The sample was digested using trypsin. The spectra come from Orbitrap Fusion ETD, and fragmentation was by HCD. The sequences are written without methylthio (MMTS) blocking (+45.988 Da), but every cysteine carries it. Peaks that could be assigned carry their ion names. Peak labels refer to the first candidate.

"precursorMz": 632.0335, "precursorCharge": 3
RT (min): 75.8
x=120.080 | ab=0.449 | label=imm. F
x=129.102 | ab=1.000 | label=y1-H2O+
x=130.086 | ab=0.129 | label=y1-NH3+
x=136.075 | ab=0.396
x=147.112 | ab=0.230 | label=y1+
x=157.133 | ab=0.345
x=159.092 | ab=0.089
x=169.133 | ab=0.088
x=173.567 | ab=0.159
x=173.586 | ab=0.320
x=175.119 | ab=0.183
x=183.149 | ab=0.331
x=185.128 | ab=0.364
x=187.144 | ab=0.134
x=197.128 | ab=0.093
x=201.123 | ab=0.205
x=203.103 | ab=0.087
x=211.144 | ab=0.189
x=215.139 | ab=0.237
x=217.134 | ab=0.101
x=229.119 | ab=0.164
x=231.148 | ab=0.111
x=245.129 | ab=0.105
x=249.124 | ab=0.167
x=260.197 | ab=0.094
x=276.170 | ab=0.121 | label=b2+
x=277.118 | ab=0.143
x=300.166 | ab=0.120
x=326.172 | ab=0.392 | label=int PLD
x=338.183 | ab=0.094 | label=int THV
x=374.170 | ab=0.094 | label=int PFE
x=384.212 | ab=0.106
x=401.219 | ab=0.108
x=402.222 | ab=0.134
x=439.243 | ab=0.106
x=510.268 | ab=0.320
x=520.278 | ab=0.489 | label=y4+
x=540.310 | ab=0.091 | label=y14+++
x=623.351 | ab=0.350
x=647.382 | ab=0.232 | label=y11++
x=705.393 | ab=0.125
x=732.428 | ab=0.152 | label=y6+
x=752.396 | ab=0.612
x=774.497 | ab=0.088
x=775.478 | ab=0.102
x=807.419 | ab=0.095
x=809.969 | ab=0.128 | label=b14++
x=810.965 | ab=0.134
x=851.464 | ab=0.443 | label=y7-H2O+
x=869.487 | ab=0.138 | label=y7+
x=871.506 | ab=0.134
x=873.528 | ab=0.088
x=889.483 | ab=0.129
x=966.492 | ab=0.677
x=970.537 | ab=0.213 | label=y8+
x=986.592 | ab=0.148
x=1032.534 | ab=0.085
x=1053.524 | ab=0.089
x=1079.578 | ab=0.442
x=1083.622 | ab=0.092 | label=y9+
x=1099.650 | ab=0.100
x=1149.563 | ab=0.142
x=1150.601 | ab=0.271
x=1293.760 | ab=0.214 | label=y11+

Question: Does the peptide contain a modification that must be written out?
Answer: No modification to report.

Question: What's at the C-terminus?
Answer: K, lysine.

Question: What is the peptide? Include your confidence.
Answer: KFPLDPLITHVLPFEK
Match confidence: near certain, 99%